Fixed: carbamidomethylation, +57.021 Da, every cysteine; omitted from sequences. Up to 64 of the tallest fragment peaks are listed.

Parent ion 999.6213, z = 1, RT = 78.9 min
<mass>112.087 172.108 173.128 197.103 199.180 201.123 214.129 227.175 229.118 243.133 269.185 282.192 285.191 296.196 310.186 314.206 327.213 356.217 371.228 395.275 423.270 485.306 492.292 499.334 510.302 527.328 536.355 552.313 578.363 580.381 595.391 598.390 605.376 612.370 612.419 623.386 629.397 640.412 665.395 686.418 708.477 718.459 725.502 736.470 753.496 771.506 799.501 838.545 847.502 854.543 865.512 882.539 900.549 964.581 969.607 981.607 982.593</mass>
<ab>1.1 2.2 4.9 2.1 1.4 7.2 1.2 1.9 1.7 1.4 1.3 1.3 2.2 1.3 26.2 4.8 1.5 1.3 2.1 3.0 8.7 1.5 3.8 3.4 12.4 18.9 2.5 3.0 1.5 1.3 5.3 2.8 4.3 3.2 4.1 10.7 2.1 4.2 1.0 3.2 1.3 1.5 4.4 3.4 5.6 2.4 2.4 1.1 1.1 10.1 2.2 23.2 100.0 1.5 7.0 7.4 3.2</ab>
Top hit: SIIGRLLEV - 0.99
Modified residues: none
Monoisotopic mass: 998.6124 Da
Precursor mass error: +1.6 ppm
Share of listed intensity explained: 43%
Backbone bonds with an ion: 7 of 8
Protein match: Serine/threonine-protein phosphatase PP1-alpha catalytic subunit (PPP1CA, P62136)
Annotation: {"112.09": "imm. R-NH3", "173.13": "a2", "201.12": "b2", "229.12": "y2-H2O", "314.21": "b3", "327.21": "int. IGR", "356.22": "int. LLE", "371.23": "b4", "499.33": "a5", "510.30": "b5-NH3", "527.33": "b5", "612.37": "y5-NH3", "612.42": "a6", "623.39": "b6-NH3", "629.40": "y5", "640.41": "b6", "686.42": "y6", "725.50": "a7", "736.47": "b7-NH3", "753.50": "b7", "799.50": "y7", "854.54": "a8", "865.51": "b8-NH3", "882.54": "b8", "981.61": "p-H2O", "982.59": "p-NH3"}

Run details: Experimental condition: organism: Homo sapiens infected with Mycobacterium bovis BCG; strain: THP-1; material: macrophage-like cells (PMA-differentiated); treatment: infection with BCG-GFP; extract: HLA class I-bound peptides (W6/32 immunoprecipitation); fraction: pooled even HPLC fractions. The spectra come from peptides that were not subjected to protease digestion. Measured on Orbitrap Fusion Lumos.